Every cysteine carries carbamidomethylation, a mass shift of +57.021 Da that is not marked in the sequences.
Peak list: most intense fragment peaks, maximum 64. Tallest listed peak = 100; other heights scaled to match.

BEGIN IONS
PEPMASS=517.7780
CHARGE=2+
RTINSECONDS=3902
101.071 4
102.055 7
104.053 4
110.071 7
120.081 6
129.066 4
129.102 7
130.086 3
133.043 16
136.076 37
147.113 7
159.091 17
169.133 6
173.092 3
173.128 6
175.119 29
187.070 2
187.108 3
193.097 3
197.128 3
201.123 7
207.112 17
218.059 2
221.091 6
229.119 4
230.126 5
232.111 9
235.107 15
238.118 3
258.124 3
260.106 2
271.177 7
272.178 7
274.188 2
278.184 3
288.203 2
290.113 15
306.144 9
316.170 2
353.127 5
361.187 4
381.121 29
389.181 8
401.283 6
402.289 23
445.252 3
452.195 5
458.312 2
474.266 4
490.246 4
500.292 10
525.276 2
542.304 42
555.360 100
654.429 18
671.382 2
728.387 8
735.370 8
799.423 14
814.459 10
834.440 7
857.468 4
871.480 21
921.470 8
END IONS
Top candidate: YGCVPIVAR
Probability: 0.99
Other contenders: none
Modifications: only the fixed ones | Elemental formula: C46H75N13O12S | Monoisotopic mass: 1033.5379 Da | Precursor mass error: +3.4 ppm | Share of listed intensity explained: 47% | Cleavages seen: 6 of 8 | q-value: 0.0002 | Measured neutral mass: 1033.541 Da
Annotation: y1 175.12, y4 458.31, y5 555.36, y5²⁺ 278.18, y6 654.43, y7 814.46, y8 871.48, b2 221.09, b3 381.12, a2 193.10, a3 353.13, internal VP-CO 169.13, internal VP 197.13, internal GC 218.06, internal CV-CO 232.11, internal CV 260.11, imm(C(cam)) 133.04, imm(Y) 136.08

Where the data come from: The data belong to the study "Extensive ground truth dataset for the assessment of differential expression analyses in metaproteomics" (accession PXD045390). Protease used: trypsin. The mass spectrometer used was Orbitrap Exploris 480, with HCD as the fragmentation method.